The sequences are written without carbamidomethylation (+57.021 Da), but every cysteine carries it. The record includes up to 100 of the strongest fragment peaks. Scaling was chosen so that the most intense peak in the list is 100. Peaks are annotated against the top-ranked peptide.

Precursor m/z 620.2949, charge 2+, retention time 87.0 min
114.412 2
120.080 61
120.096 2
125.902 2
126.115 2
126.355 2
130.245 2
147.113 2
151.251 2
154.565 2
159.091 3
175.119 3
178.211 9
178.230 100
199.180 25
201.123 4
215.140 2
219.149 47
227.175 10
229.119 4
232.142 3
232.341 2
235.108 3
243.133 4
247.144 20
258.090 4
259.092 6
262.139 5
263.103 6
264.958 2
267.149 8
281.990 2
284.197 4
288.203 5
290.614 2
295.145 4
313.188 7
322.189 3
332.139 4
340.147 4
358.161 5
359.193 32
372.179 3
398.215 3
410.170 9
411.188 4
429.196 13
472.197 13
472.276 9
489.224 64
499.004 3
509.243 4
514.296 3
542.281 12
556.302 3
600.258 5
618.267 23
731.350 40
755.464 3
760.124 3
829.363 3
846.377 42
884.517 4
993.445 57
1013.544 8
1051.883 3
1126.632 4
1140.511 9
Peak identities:
175.119 → y1
232.142 → y2
489.224 → y4
618.267 → y5
731.350 → y6
846.377 → y7
993.445 → y8
1140.511 → y9
247.144 → b2
509.243 → b4
472.197 → y4-NH3
600.258 → y5-H2O
219.149 → a2
201.123 → internal-DI-CO
215.140 → internal-IE-CO
229.119 → internal-DI
235.108 → internal-FD-CO
243.133 → internal-IE
258.090 → internal-PC
263.103 → internal-FD
267.149 → internal-FF-CO
295.145 → internal-FF
340.147 → internal-DIE-H2O
358.161 → internal-DIE
410.170 → internal-FFD
120.080 → Imm-F
Hits: {"VFFDIEPCGR": "very strong, 99%"}
Modifications: only the fixed ones
Error: -0.1 ppm
Backbone bonds with an ion: 8 of 9
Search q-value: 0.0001
Measured neutral mass: 1238.575 Da
Order not shown by the fragments: P7-C8

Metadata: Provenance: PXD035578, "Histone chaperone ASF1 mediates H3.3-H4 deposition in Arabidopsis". The sample originates from Arabidopsis thaliana. Sample details: strain: Col-0; method: IP-MS, 140 min gradient, Orbitrap. The protein sample was treated with trypsin for digestion. Fragmentation | HCD.